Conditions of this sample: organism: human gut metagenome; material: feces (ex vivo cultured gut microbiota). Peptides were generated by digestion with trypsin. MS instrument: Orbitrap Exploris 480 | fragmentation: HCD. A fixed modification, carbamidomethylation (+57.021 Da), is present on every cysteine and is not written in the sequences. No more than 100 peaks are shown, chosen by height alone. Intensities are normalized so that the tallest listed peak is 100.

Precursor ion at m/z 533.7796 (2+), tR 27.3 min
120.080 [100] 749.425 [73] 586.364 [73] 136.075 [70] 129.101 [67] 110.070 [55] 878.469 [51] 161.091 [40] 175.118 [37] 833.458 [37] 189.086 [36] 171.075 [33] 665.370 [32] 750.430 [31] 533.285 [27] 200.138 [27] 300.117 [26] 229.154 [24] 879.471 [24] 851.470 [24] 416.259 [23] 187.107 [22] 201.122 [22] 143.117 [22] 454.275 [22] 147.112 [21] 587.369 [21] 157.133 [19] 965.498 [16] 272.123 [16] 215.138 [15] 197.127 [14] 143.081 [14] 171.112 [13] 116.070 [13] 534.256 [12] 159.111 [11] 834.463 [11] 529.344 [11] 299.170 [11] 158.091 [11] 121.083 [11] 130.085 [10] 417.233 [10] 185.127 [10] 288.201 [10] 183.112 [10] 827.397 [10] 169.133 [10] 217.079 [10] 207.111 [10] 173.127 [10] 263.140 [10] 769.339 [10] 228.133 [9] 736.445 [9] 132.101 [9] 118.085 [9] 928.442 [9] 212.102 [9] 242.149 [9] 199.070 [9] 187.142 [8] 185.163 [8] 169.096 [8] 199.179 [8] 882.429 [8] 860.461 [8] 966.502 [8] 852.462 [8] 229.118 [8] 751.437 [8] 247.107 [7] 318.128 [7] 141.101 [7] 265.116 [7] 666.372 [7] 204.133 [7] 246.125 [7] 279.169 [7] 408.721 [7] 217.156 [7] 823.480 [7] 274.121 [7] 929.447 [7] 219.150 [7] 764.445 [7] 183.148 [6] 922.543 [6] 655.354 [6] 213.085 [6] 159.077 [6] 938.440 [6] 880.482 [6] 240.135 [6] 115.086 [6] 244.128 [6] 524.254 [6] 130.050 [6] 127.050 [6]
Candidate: TSEYGIQLR
Confidence: very high
Lower-ranked matches: -
PTMs: none
Calculated mass: 1065.5455 Da
Precursor error: -0.8 ppm
Explained intensity: 37%
Bonds covered: 8 of 8
Residues whose order the peaks leave open: none
What each peak is: y1 = 175.118, y2 = 288.201, y3 = 416.259, y4 = 529.344, y5 = 586.364, y6 = 749.425, y7 = 878.469, y8 = 965.498, b2 = 189.086, b3 = 318.128, y1-NH3 = 158.091, y7-H2O = 860.461, b2-H2O = 171.075, b3-H2O = 300.117, a2 = 161.091, GIQ internal = 299.170, Y immonium = 136.075, y5 13C = 587.369, y6 13C = 750.430, y6 13C2 = 751.437, y7 13C = 879.471, y7 13C2 = 880.482, y8 13C = 966.502